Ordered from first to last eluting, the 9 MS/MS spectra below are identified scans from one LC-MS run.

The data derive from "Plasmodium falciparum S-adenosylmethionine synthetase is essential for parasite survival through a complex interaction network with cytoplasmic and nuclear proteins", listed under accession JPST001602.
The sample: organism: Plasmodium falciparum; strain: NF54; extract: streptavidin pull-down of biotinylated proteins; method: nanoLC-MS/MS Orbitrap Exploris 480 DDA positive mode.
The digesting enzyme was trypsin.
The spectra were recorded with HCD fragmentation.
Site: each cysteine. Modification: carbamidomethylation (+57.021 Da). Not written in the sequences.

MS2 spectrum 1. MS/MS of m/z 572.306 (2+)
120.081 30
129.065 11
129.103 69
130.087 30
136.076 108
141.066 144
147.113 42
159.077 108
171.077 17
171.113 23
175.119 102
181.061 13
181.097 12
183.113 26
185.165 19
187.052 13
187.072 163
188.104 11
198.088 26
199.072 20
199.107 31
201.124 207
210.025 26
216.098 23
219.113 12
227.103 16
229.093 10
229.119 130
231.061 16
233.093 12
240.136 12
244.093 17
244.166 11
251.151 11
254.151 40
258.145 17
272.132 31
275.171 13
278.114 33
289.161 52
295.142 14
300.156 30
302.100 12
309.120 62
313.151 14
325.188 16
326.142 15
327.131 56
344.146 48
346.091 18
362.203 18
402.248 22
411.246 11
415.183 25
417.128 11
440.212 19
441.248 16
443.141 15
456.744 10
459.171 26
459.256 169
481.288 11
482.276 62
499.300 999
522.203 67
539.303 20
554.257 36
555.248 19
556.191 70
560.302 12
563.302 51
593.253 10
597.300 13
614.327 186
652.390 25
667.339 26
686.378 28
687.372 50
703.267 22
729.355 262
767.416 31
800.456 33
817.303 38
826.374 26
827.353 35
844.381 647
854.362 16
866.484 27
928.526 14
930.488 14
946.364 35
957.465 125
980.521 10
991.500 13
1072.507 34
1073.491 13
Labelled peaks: {"y4": 459.26, "y1-H2O": 129.10, "b3-NH3": 327.13, "precursor-H2O(2+)": 563.30, "y6": 687.37, "y1": 147.11, "b5-H2O": 554.26, "y7": 800.46, "y1-NH3": 130.09, "b6-H2O": 667.34, "b2-H2O": 198.09, "b2": 216.10, "b2-NH3": 199.07, "b5-NH3": 555.25, "b4-NH3": 440.21, "y3": 362.20, "y2-NH3": 258.15, "y4-H2O": 441.25, "b3-H2O": 326.14, "y2": 275.17, "a2": 188.10}
Hits:
1. QSQLDIPSQK (prob. 90%)
Apparently also in the isolation window: ADIDDDPINR [z=2] - y1 175.12, b2 187.07, y2 289.16, b3 300.16, y3 402.25, b4 415.18, y4 499.30, y5 614.33, y6 729.36, y7 844.38, y8 957.47

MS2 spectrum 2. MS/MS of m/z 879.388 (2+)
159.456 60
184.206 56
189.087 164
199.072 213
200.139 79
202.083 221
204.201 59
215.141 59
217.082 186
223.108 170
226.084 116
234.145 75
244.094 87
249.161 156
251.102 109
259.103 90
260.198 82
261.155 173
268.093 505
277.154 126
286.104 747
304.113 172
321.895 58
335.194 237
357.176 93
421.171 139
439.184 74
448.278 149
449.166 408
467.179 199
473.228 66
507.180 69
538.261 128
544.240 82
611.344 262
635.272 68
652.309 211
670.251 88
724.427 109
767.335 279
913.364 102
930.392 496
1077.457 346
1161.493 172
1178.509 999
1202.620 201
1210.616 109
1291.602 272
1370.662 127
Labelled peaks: {"y9": 1178.51, "b3-H2O": 286.10, "y7": 930.39, "b4-H2O": 449.17, "y8": 1077.46, "y6": 767.34, "y10": 1291.60, "b2-H2O": 199.07, "y5": 652.31, "b4": 467.18, "b2": 217.08, "y2": 261.16, "b3": 304.11, "y9-NH3": 1161.49, "internal SY-CO": 223.11, "a2": 189.09, "internal YI-CO": 249.16, "y4": 538.26, "internal YI": 277.15, "internal SY": 251.10, "y7-NH3": 913.36, "a4": 439.18, "internal YDNN": 507.18, "y5-NH3": 635.27, "internal IT": 215.14}
Hits:
1. DTSYITFYDNNYNK (prob. 99%)
Apparently also in the isolation window: SNGECDEELIYITSK [z=2] - b2 202.08, y2 234.15, b3 259.10, y3 335.19, y4 448.28, y5 611.34, y6 724.43, y10 1210.62

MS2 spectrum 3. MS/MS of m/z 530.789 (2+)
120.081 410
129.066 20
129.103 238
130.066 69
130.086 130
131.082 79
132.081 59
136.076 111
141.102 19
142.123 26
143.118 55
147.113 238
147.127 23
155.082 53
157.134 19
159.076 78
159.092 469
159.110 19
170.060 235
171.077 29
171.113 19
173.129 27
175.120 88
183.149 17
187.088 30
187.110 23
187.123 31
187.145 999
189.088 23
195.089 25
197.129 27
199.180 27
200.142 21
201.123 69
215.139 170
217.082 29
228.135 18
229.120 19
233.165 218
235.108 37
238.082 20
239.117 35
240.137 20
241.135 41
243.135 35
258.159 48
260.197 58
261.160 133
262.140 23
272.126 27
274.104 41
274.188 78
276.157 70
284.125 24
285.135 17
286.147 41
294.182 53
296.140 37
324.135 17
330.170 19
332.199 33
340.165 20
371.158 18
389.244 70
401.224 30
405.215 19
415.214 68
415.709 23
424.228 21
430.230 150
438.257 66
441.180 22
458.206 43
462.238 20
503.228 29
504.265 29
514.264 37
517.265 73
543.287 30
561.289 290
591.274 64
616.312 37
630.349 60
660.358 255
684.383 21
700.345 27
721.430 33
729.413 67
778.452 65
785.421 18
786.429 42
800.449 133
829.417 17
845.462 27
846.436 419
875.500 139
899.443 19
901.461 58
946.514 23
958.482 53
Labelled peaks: {"a2": 187.15, "immonium W": 159.09, "y7": 846.44, "y5": 561.29, "y6": 660.36, "y1": 147.11, "y1-H2O": 129.10, "b2": 215.14, "y1-NH3": 130.09, "y3": 389.24, "y2": 276.16, "internal DL-CO": 201.12, "y7-NH3(2+)": 415.21, "internal WVGD": 458.21, "internal LE": 243.14, "y5-H2O": 543.29, "b3": 401.22, "y4": 504.27, "b2-H2O": 197.13, "internal VGD": 272.13, "internal DL": 229.12, "b7": 785.42, "y7-NH3": 829.42}
Hits:
1. TLWVGDLEK (prob. 99%)

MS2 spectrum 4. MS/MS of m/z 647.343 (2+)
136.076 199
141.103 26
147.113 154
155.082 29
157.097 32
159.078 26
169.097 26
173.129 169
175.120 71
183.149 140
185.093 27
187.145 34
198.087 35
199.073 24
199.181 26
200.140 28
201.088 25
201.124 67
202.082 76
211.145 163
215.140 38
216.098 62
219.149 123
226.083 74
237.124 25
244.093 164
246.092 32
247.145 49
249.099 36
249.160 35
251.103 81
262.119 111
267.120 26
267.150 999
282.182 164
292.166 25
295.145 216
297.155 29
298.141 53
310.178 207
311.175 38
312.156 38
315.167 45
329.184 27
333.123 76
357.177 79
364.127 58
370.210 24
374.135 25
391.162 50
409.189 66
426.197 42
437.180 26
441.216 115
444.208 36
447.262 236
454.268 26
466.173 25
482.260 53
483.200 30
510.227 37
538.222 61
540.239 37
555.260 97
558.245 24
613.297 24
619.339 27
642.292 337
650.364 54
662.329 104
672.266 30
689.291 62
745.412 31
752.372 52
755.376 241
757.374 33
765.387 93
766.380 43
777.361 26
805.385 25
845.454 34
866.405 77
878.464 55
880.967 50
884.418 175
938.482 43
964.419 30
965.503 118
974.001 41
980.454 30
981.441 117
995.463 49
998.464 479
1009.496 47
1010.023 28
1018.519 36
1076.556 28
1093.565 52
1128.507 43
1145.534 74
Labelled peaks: {"a2": 173.13, "y8": 965.50, "y6": 765.39, "y1": 175.12, "b2": 201.12, "y7": 878.46, "y5": 650.36, "y9": 1093.57, "b3-H2O": 311.18, "b3-NH3": 312.16, "b9": 1018.52, "y9-NH3": 1076.56, "b3": 329.18}
Hits:
1. SIQSLDFNITR (prob. 90%)
Apparently also in the isolation window: FFNELSNMYK [z=2] - y1 147.11, b2 295.15, y2 310.18, b3 409.19, y3 441.22, y4 555.26, y5 642.29, y6 755.38, y7 884.42, y8 998.46, y9 1145.53

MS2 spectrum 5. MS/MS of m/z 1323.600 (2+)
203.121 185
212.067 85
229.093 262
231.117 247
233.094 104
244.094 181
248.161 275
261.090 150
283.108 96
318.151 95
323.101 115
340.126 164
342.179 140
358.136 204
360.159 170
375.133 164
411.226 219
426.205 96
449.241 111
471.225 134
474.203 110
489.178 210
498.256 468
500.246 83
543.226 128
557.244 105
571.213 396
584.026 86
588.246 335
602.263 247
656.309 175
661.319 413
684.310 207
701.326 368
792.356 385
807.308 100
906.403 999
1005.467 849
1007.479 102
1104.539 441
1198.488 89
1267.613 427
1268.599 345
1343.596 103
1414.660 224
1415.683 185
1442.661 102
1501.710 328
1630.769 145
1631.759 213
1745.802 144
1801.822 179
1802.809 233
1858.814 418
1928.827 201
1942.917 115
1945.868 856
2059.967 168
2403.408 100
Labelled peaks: {"y7": 906.40, "y17": 1945.87, "y8": 1005.47, "y4": 498.26, "y9": 1104.54, "y10": 1267.61, "y16": 1858.81, "y5": 661.32, "b5-NH3": 571.21, "y6": 792.36, "b6": 701.33, "b5": 588.25, "y12": 1501.71, "y2": 248.16, "internal NN": 229.09, "b2": 231.12, "y11": 1414.66, "y3": 411.23, "y13 13C": 1631.76, "internal MENN": 489.18, "b6-NH3": 684.31, "internal ENN": 358.14, "y17-NH3": 1928.83, "a2": 203.12, "internal EN": 244.09, "y15": 1801.82, "b3": 360.16, "internal MEN": 375.13, "internal ENN-H2O": 340.13, "internal ME": 261.09, "y13": 1630.77, "internal NNI": 342.18, "b4": 474.20, "internal ME-CO": 233.09}
Hits:
1. VMENNISGGNESFYVVNMYSYTK (prob. 99%)

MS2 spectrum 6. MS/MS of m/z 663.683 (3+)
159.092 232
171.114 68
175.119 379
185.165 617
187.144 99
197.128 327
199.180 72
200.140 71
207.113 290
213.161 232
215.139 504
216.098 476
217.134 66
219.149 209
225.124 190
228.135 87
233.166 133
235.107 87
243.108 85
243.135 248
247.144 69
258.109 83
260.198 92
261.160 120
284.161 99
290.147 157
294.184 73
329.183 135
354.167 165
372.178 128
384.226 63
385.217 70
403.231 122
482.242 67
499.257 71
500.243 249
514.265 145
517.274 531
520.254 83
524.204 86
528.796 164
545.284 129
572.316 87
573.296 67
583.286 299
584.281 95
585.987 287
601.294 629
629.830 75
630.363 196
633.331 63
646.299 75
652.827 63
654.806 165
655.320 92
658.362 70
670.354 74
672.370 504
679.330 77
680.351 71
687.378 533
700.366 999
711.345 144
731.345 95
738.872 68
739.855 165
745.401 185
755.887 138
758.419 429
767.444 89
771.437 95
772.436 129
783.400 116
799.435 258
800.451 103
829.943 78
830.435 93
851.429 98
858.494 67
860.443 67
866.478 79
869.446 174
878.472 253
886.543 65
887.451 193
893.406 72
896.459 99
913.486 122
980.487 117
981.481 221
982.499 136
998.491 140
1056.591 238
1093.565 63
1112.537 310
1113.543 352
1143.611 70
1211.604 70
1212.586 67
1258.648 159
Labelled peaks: {"a2": 215.14, "b10-H2O": 1113.54, "b2": 243.14, "y9": 1056.59, "b2-H2O": 225.12, "y6": 745.40, "b3-H2O": 354.17, "y9(2+)": 528.80, "y11": 1258.65, "y4": 545.28, "b3": 372.18, "y10(2+)": 572.32, "y11(2+)": 629.83, "y12-H2O(2+)": 670.35, "y2": 294.18, "y10": 1143.61, "y5": 658.36, "y7": 858.49}
Hits:
1. ELELFVDSPTISLHNFK (prob. 99%)

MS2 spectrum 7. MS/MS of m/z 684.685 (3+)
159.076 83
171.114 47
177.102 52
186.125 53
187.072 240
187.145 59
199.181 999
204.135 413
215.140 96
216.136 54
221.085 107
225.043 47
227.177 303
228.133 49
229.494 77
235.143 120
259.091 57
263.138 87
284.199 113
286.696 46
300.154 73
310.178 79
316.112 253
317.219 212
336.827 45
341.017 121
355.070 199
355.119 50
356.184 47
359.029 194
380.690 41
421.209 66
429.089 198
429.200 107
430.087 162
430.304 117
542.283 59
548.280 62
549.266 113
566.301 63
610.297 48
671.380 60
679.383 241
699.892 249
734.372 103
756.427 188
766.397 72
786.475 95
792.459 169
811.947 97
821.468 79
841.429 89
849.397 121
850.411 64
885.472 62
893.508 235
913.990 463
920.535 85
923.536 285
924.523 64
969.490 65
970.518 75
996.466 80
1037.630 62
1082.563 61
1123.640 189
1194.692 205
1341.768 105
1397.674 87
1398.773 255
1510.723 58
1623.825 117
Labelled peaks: {"y5": 679.38, "y7": 893.51, "y6": 792.46, "b7": 849.40, "y4-NH3": 549.27, "b6": 734.37, "b8": 996.47, "y2": 310.18, "y3-NH3": 421.21, "y4": 566.30, "y4-H2O": 548.28, "b2": 216.14}
Hits:
1. SKEELFDFYTILQQYK (prob. 90%)
Apparently also in the isolation window: ILGEELGFASLHDLQLLGK [z=3] - y2 204.14, b2 227.18, b3 284.20, y3 317.22, y4 430.30, b5 542.28, y7 786.48, y8 923.54, y11 1194.69, y13 1398.77

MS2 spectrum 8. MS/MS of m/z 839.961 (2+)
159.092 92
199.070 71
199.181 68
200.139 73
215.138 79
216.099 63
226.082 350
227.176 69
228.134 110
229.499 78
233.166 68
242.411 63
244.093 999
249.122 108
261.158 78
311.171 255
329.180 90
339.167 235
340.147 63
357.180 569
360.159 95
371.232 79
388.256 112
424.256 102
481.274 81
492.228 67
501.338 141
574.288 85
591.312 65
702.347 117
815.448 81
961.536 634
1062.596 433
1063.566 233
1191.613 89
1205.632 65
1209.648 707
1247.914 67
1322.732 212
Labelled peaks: {"b2": 244.09, "y10": 1209.65, "y8": 961.54, "b3": 357.18, "y9": 1062.60, "b2-H2O": 226.08, "b3-H2O": 339.17, "y11": 1322.73, "y4": 501.34, "internal PDFTLQ": 702.35, "y3": 388.26, "internal NI": 228.13, "internal FT": 249.12, "internal PDF": 360.16, "a3": 329.18, "internal PDFTL": 574.29, "y8(2+)": 481.27, "internal TL": 215.14, "y3-NH3": 371.23, "internal IF": 261.16, "internal NI-CO": 200.14, "internal II": 227.18, "internal II-CO": 199.18, "internal IF-CO": 233.17, "b3-NH3": 340.15, "a2": 216.10}
Hits:
1. ENIIFTPDFTLQLK (prob. 99%)

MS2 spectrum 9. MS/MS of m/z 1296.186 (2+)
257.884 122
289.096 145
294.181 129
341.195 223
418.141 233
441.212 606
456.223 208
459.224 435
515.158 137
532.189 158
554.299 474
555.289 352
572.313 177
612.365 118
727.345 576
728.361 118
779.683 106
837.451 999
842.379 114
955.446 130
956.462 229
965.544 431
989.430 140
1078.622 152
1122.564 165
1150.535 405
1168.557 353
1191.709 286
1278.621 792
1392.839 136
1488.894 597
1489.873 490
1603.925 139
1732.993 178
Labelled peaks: {"y7": 837.45, "b4-H2O": 441.21, "y13": 1488.89, "b5-H2O": 554.30, "b4": 459.22, "y8": 965.54, "b5-NH3": 555.29, "y10": 1191.71, "internal CQE": 418.14, "b5": 572.31, "y9": 1078.62, "internal CQ": 289.10, "b8": 989.43, "y2": 294.18, "b7-H2O": 842.38}
Hits:
1. (-17.03)-QFVTLCQENPSILLKPELGFFK (prob. 90%)